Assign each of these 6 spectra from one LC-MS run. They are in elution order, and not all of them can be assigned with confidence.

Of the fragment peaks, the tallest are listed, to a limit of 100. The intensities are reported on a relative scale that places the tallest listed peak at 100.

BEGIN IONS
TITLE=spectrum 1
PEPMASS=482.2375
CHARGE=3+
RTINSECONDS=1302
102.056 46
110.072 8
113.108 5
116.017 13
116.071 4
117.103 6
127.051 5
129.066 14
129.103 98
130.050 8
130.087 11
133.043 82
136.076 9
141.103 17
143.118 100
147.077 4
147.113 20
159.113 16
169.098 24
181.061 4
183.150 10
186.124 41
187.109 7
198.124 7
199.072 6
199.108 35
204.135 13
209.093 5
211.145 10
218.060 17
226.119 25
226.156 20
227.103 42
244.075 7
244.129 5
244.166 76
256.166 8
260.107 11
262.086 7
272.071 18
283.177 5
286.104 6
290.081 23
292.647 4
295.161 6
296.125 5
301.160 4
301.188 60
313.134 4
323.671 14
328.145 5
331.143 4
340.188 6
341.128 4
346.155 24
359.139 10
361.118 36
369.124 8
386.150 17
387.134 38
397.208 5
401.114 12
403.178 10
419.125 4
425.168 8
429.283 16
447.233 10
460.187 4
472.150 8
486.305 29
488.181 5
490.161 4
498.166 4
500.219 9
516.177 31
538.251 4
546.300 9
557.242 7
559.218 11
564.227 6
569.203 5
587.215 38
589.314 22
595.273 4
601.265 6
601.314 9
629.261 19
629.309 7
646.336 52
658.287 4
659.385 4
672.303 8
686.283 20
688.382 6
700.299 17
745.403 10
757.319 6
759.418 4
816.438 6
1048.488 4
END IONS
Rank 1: LPEC[Carbamidomethyl]EAVC[Carbamidomethyl]GK[Carbamidomethyl]PK - speculative
Fragment matches:
147.113 y1+
244.166 y2+
429.283 y3+
486.305 y4+
646.336 y5+
323.671 y5++
745.403 y6+
816.438 y7+
211.145 b2+
340.188 b3+
500.219 b4+
629.261 b5+
700.299 b6+
129.103 y1-H2O+
130.087 y1-NH3+
226.156 y2-H2O+
629.309 y5-NH3+
183.150 a2+
601.265 a5+
672.303 a6+
331.143 internal AVC[Carbamidomethyl]
361.118 internal C[Carbamidomethyl]EA
369.124 internal PEC[Carbamidomethyl]-H2O
387.134 internal PEC[Carbamidomethyl]
401.114 internal EC[Carbamidomethyl]E-H2O
403.178 internal C[Carbamidomethyl]GK[Carbamidomethyl]
419.125 internal EC[Carbamidomethyl]E
460.187 internal C[Carbamidomethyl]EAV
490.161 internal EC[Carbamidomethyl]EA
516.177 internal PEC[Carbamidomethyl]E
587.215 internal PEC[Carbamidomethyl]EA
686.283 internal PEC[Carbamidomethyl]EAV
102.056 Imm-E
133.043 Imm-C(cam)

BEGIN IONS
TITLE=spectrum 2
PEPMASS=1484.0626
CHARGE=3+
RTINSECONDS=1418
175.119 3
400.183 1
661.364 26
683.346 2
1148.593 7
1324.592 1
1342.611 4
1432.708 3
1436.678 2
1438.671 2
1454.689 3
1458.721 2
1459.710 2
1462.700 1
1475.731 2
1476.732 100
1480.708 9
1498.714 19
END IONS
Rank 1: DLNLTQDAYKPRLYTSPTWSASITAASQAFSQYGYNTYR at M+1 - tentative
Fragment matches:
175.119 y1+
1476.732 b27++

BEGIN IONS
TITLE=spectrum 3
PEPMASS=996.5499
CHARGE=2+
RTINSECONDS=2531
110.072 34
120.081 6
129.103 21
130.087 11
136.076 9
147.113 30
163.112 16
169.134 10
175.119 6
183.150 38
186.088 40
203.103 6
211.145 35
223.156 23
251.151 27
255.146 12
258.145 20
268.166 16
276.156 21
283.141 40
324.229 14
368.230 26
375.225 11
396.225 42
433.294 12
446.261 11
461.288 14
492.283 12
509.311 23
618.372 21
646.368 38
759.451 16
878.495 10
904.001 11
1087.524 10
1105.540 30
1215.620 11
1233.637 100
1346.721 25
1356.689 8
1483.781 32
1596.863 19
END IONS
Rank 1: ANPILHIPEELTPVAVEK with a sodium ion in place of a proton (+21.982 Da) (unlocalised) - good
Source protein: Carboxylic ester hydrolase (LOC100050685, A0A9L0SFT5)
Fragment matches:
147.113 y1+
276.156 y2+
375.225 y3+
446.261 y4+
1233.637 y11+
1346.721 y12+
1483.781 y13+
1596.863 y14+
904.001 y16++
186.088 b2+
283.141 b3+
396.225 b4+
509.311 b5+
646.368 b6+
759.451 b7+
129.103 y1-H2O+
130.087 y1-NH3+
258.145 y2-H2O+
1215.620 y11-H2O+
492.283 b5-NH3+
255.146 a3+
368.230 a4+
618.372 a6+
183.150 internal PI-CO
211.145 internal PI
223.156 internal LH-CO
251.151 internal LH
268.166 internal PVA
324.229 internal PIL
461.288 internal PILH
110.072 Imm-H

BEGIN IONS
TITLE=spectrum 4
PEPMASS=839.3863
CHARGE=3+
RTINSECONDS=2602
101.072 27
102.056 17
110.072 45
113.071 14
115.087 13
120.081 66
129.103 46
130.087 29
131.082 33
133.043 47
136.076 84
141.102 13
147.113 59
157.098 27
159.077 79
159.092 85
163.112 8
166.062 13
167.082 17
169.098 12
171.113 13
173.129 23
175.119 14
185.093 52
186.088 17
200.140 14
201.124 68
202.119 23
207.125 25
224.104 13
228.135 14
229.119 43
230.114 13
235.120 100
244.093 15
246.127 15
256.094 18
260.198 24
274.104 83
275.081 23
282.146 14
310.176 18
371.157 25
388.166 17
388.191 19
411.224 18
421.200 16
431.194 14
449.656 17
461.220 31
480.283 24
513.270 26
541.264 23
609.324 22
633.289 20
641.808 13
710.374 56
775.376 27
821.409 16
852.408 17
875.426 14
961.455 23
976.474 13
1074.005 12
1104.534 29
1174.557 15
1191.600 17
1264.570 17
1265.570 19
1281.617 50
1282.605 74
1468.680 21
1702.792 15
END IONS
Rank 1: TGDPSGEGLPHWPAFDQN[Deamidated]EGYLK - fair or TGDPSGEGLPHWPAFDQ[Deamidated]NEGYLK - speculative
Too few site-determining ions to place the modification firmly.
Source protein: Carboxylic ester hydrolase (LOC100050685, A0A9L0SFT5)
Fragment matches (best match):
147.113 y1+
260.198 y2+
480.283 y4+
609.324 y5+
852.408 y7+
1282.605 y11+
641.808 y11++
1468.680 y12+
1702.792 y14+
159.077 b2+
274.104 b3+
371.157 b4+
129.103 y1-H2O+
130.087 y1-NH3+
1265.570 y11-NH3+
633.289 y11-NH3++
256.094 b3-H2O+
131.082 a2+
141.102 internal PA-CO
157.098 internal PS-CO
167.082 internal PS-H2O
169.098 internal PA
171.113 internal GL
185.093 internal PS
207.125 internal PH-CO
235.120 internal PH
244.093 internal DQ
421.200 internal PHW
431.194 internal PAFD
541.264 internal PSGEGL
101.072 Imm-Q
102.056 Imm-E
110.072 Imm-H
120.081 Imm-F
136.076 Imm-Y
159.092 Imm-W

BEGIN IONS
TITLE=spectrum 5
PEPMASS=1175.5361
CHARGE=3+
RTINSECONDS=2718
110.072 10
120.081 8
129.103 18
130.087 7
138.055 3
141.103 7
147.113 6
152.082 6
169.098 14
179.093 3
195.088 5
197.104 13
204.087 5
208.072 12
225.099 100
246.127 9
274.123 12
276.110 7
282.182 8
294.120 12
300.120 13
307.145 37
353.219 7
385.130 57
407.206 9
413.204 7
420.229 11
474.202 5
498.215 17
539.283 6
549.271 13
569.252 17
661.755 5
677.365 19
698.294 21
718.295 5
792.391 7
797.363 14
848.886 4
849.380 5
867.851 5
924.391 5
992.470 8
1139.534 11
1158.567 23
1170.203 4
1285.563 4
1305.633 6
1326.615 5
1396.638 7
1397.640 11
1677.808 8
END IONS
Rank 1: SHC[Carbamidomethyl]IAEVKEDDLPSDLPALAADFAEDKEIC[Carbamidomethyl]K with a calcium ion in place of two protons (+37.947 Da) (unlocalised) - good
Source protein: Albumin (ALB, P35747)
Fragment matches:
147.113 y1+
307.145 y2+
420.229 y3+
549.271 y4+
677.365 y5+
792.391 y6+
992.470 y8+
1139.534 y9+
1396.638 y12+
1677.808 y15+
225.099 b2+
385.130 b3+
498.215 b4+
569.252 b5+
698.294 b6+
797.363 b7+
661.755 b11++
718.295 b12++
867.851 b15++
924.391 b16++
129.103 y1-H2O+
130.087 y1-NH3+
197.104 a2+
141.103 internal PA-CO
169.098 internal PA
246.127 internal C[Carbamidomethyl]I-CO
274.123 internal C[Carbamidomethyl]I
282.182 internal LPA
300.120 internal PSD
353.219 internal PALA
413.204 internal DLPS
474.202 internal C[Carbamidomethyl]IAE
539.283 internal PALAAD
110.072 Imm-H
120.081 Imm-F
1397.640 y12+ M+1

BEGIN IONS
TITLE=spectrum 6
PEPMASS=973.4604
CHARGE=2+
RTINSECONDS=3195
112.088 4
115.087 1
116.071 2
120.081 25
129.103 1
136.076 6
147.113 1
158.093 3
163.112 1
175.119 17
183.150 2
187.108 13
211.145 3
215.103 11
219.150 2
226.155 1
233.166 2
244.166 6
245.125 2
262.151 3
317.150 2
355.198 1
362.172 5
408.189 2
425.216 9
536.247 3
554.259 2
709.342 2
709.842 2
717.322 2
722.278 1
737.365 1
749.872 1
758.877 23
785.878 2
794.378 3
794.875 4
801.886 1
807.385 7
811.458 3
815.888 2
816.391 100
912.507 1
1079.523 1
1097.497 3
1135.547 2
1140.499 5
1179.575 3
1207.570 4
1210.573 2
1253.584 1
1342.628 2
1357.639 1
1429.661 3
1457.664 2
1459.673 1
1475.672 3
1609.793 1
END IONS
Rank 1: unassigned

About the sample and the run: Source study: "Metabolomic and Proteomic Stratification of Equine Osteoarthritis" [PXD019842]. Species sampled: Equus caballus. Conditions of this sample: material: synovial fluid; extract: native (no depletion). The sample was digested using trypsin. These spectra were measured on Q Exactive.